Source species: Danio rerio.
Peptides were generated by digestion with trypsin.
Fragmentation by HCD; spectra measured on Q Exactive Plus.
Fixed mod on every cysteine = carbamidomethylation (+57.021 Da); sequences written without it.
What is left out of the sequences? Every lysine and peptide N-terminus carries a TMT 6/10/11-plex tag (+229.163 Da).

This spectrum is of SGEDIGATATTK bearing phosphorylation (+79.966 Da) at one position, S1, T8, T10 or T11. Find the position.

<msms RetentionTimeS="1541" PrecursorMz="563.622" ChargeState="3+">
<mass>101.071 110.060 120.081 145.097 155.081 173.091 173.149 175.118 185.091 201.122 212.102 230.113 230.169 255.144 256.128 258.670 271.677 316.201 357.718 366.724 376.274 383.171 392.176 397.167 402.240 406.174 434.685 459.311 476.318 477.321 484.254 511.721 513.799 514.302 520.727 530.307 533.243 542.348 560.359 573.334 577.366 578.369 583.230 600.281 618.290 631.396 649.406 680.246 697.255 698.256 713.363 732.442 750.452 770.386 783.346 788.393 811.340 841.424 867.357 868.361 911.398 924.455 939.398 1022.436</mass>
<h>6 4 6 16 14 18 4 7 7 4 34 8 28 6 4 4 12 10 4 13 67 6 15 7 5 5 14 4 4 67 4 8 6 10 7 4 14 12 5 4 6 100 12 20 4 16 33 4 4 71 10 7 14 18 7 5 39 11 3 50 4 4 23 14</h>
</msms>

The evidence from b4 at 698.256, b5 at 811.340 and b6 at 868.361 fits S1 and not T8. It is S1, and not T10, that fits y3 at 578.369, b4 at 698.256 and b6 at 868.361. Take y2 at 477.321, y3 at 578.369 and b4 at 698.256: this evidence fits S1 and not T11. The position is S1, as in S(+79.97)GEDIGATATTK.

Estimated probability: 99%
Labelled peaks:
- y3, 578.369
- b4, 698.256
- y1, 376.274
- y2, 477.321
- b6, 868.361
- b5, 811.340
- int GAT-H2O, 212.102
- y4, 649.406
- whole tag, 230.169
- b7, 939.398
- b4-H3PO4, 600.281
- int AT, 173.091
- b6-H3PO4, 770.386
- int AT-CO, 145.097
- y4-H2O, 631.396
- y5, 750.452
- b8-H2O, 1022.436
- int AT-H2O, 155.081
- y5-H2O++, 366.724
- b3, 583.230
- b7-H3PO4, 841.424
- y4-H2O++, 316.201
- b5-H3PO4, 713.363
- int GAT, 230.113
- y5-H2O, 732.442
- a5, 783.346
- b1, 397.167
- y3-H2O, 560.359
- y6-H2O++, 402.240
- b4-H2O, 680.246
- y2-H2O, 459.311
- a7, 911.398